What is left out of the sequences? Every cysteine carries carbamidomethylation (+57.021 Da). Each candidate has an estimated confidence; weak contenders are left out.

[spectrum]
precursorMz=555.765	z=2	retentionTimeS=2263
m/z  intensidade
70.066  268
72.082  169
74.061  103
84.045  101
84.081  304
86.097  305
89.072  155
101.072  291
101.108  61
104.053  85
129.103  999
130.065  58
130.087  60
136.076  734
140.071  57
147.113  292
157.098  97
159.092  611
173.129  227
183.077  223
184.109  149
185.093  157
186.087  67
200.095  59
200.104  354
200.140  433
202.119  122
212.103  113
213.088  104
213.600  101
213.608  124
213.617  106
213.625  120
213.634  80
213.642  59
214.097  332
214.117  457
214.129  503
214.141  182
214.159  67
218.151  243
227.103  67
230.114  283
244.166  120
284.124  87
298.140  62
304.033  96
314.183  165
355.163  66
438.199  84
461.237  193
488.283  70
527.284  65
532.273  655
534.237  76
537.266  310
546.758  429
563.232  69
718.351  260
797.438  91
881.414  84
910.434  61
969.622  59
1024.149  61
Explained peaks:
147.113,y1 +K
218.151,y2 +A
461.237,y4 +NE
532.273,y5 +A
718.351,y6 +W
881.414,y7 +Y
230.114,b2 +QT
129.103,y1-H2O
130.087,y1-NH3
200.140,y2-H2O
212.103,b2-H2O
213.088,b2-NH3
101.072,a1
202.119,a2
546.758,parent-H2O 2+
74.061,imm(T)
84.045,imm(E-H2O)
84.081,imm(K-NH3)
101.108,imm(K)
136.076,imm(Y)
159.092,imm(W)
Peptide: QTYWANEAK (0.99)
Mods: none | Formula: C50H71N13O16 | Monoisotopic mass: 1109.5142 Da | Explained intensity: 51% | Bond coverage: 6 of 8 | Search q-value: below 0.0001 | Protein match: Staphylococcal nuclease domain-containing protein 1 (CNAG_03742, J9VFU9)

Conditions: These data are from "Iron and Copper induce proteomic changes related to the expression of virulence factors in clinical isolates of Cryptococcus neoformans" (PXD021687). Sample from Cryptococcus neoformans VNI. Conditions of this sample: strain: clinical isolate 2807 (VNI); material: cytoplasmic protein extract of yeast cells; medium: minimal medium. The enzyme used for digestion was trypsin. For these measurements the instrument was Q Exactive HF.